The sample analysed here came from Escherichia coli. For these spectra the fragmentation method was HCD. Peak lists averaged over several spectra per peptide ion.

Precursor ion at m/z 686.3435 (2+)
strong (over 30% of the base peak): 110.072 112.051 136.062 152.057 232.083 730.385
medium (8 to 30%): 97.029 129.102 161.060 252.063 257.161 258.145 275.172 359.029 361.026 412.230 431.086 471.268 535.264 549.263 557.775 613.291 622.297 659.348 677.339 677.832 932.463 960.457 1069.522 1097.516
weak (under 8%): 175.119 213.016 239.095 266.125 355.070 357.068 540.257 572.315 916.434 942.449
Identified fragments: immonium H = 110.072, prec-NH3²⁺ = 677.832, b11²⁺ = 613.291, b9 = 960.457, b10 = 1097.516, y2-NH3 = 258.145, y2-H2O = 257.161, b10²⁺ = 549.263, y2 = 275.172, prec-H2O²⁺ = 677.339, y1-H2O = 129.102, y3 = 412.230, a10 = 1069.522, a9 = 932.463, b9-H2O = 942.449, b10-H2O²⁺ = 540.257
Suggested sequence: RIGMENGTTHQK
Conf.: 90%
Elemental formula: C55H94N20O19S
Theoretical neutral mass: 1370.6725 Da
Explained intensity: 36%
Bonds covered: 3 of 11
Protein's organism: Escherichia coli
Stretches of unproven order: R1-T9